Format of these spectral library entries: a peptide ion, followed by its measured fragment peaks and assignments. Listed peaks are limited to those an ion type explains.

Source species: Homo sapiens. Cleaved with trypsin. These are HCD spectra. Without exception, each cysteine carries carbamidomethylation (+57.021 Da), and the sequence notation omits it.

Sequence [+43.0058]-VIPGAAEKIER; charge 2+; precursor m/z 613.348
115.087 ... 9 (a1)
127.087 ... 3 (int(PG-CO))
143.081 ... 21 (b1)
155.081 ... 5 (int(PG))
175.119 ... 8 (y1)
183.149 ... 4 (int(IP-CO))
211.144 ... 4 (int(IP))
226.118 ... 6 (int(PGA))
228.170 ... 2 (a2)
256.165 ... 7 (b2)
297.155 ... 2 (int(PGAA))
437.241 ... 4 (y8++)
485.769 ... 100 (y9++)
542.311 ... 7 (y10++)
545.340 ... 4 (y4)
674.386 ... 3 (y5)
745.421 ... 6 (y6)
816.460 ... 5 (y7)
873.479 ... 11 (y8)
953.509 ... 2 (y9-NH3)
970.532 ... 73 (y9)
Chance of being right: 99%

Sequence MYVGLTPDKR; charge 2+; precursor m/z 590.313
84.081 ... 12 (immonium K-NH3)
86.097 ... 22 (immonium L/I)
104.053 ... 16 (immonium M)
129.102 ... 14 (int(VG-CO))
136.076 ... 21 (immonium Y)
157.097 ... 3 (int(VG))
158.092 ... 2 (y1-NH3)
175.119 ... 25 (y1)
215.138 ... 10 (int(LT))
267.116 ... 100 (a2)
272.161 ... 2 (int(GLT))
295.111 ... 59 (b2)
303.213 ... 52 (y2)
371.226 ... 2 (int(VGLT))
393.727 ... 8 (y7++)
394.178 ... 6 (b3)
443.259 ... 18 (y8++)
451.197 ... 2 (b4)
515.291 ... 19 (y4)
524.792 ... 5 (y9++)
616.340 ... 20 (y5)
729.425 ... 11 (y6)
786.445 ... 57 (y7)
885.514 ... 43 (y8)
1048.568 ... 5 (y9)
Chance of being right: 99%

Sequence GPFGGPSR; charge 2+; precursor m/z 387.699
112.087 ... 1 (immonium R-NH3)
120.081 ... 25 (immonium F)
127.087 ... 63 (a2)
155.082 ... 63 (b2)
158.093 ... 1 (y1-NH3)
175.119 ... 7 (y1)
177.103 ... 1 (int(FG-CO))
205.097 ... 1 (int(FG))
212.103 ... 3 (int(GGP))
217.134 ... 7 (int(PF-CO))
245.128 ... 2 (int(PF))
274.155 ... 4 (a3)
284.139 ... 3 (b3-H2O)
302.150 ... 6 (b3)
310.660 ... 2 (y6++)
331.176 ... 1 (a4)
342.177 ... 2 (y3-NH3)
359.172 ... 3 (b4)
359.188 ... 14 (y7++)
359.204 ... 7 (y3)
378.693 ... 5 (precursor-H2O++)
379.185 ... 6 (precursor-NH3++)
399.199 ... 2 (y4-NH3)
416.225 ... 22 (y4)
456.220 ... 2 (y5-NH3)
473.247 ... 100 (y5)
603.288 ... 2 (y6-NH3)
620.316 ... 97 (y6)
Chance of being right: 99%